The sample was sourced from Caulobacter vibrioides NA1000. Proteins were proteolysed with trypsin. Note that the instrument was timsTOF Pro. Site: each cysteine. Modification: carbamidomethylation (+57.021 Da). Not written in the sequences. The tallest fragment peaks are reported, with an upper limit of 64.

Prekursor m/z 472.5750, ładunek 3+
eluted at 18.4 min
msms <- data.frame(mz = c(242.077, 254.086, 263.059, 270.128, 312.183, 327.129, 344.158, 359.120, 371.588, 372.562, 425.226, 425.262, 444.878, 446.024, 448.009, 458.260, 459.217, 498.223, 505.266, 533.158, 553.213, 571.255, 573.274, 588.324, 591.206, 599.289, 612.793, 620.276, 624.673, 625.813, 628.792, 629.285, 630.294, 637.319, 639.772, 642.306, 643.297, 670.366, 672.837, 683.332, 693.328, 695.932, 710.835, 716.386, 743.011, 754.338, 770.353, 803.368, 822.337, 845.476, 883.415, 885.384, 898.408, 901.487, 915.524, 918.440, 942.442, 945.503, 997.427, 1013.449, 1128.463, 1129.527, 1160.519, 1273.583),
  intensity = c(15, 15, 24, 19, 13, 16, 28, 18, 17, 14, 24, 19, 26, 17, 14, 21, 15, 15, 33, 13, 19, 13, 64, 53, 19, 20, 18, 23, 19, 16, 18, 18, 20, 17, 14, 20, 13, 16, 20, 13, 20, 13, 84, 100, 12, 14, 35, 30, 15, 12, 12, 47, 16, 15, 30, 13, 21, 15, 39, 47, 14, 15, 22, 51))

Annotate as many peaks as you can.
* 312.183 = y2
* 359.120 = int(NDE)
* 425.262 = y3
* 458.260 = y7(2+)
* 588.324 = y4
* 612.793 = b11-17(2+)
* 637.319 = y10(2+)
* 672.837 = y11(2+)
* 716.386 = y5
* 915.524 = y7

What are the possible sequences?
AANDEAKQYLHR
ID confidence: 99%
Could also be: none